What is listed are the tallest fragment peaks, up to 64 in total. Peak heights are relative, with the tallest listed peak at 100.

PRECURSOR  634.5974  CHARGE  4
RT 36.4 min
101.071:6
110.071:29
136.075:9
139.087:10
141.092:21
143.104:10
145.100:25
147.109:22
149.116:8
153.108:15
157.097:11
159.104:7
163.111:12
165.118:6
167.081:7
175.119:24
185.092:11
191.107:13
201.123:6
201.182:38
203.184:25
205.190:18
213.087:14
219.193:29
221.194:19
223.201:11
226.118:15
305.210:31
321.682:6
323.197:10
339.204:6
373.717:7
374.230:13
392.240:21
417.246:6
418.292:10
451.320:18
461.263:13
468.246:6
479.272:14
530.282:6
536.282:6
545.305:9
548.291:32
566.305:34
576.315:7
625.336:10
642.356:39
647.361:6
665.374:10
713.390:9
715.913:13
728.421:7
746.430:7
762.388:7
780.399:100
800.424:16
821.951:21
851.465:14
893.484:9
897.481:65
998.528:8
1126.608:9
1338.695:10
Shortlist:
1. (+304.21)-SSSVDLPDK(+304.21)TPSAPQLER, probability 99%
Modifications: an iTRAQ 8-plex tag on the N-terminus and an iTRAQ 8-plex tag on K9
Chemical formula: C95[13C]14H183N29[15N]2O37
Mass error: -7.7 ppm
Share of listed intensity explained: 56%
Backbone bonds with an ion: 15 of 17
Stretches of unproven order: P7-D8, L16-E17
Peak identities: Imm-Q = 101.07; int PS-CO = 157.10; int PS-H2O = 167.08; y1 = 175.12; int PS = 185.09; int PD = 213.09; int PQ = 226.12; intact tag = 305.21; y5++ = 321.68; b1 = 392.24; y3 = 417.25; b2-H2O = 461.26; int PQLE = 468.25; b2 = 479.27; y4 = 545.31; b3-H2O = 548.29; b3 = 566.31; y5-NH3 = 625.34; y5 = 642.36; b4-H2O = 647.36; b4 = 665.37; y6 = 713.39; y10++ = 715.91; int PDK(+304.21)T = 746.43; b5-H2O = 762.39; b5 = 780.40; y7 = 800.42; y12++ = 821.95; b6 = 893.48; y8 = 897.48; y9 = 998.53

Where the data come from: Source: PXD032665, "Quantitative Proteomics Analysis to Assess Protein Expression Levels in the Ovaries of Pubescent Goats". Derived from Capra hircus. Conditions of this sample: strain: Anhui white goat; material: ovary; itraq mix: prepubertal and pubertal ovaries. Digestion enzyme: trypsin. The mass spectrometer used for acquisition was Q Exactive HF.